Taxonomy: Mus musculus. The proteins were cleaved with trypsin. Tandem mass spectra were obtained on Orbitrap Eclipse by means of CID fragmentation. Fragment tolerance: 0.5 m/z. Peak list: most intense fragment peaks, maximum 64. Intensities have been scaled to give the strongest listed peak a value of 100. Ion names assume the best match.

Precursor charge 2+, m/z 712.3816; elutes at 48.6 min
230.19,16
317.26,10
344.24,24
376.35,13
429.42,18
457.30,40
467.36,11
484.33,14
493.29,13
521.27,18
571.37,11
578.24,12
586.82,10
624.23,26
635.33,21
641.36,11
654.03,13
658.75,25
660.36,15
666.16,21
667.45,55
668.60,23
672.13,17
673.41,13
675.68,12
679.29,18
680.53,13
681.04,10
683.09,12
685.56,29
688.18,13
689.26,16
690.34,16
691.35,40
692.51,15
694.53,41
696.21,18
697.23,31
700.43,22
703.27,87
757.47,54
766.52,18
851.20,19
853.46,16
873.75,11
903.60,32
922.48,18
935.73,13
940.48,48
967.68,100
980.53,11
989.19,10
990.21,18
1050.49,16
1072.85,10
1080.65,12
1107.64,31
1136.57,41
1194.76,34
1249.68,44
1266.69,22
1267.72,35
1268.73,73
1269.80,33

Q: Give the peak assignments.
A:
* 484.33 = y4
* 571.37 = y5 +S
* 903.60 = y9
* 1050.49 = y10 +F
* 1107.64 = y11 +G
* 317.26 = b1 +[+229.1629]-S
* 521.27 = b3 +GF
* 578.24 = b4 +G
* 635.33 = b5 +G
* 766.52 = b6 +M
* 853.46 = b7 +S
* 940.48 = b8 +S
* 1136.57 = b10 +PV
* 1249.68 = b11 +I
* 467.36 = y4-NH3
* 922.48 = b8-H2O
* 493.29 = a3
* 703.27 = prec-H2O++

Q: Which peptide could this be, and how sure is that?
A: [+229.1629]-SGFGGMSSPVIR
Chance of being right: 99%

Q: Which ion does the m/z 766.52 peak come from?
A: Assignment for m/z 766.52: b6, i.e. the first 6 residues (SGFGGM), charge 1+.

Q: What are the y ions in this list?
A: y4, y5, y9, y10 and y11.

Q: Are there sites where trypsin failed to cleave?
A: The peptide contains none.

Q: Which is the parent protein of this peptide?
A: Nuclear pore complex protein Nup107 (Nup107, Q8BH74), residues 4 to 15.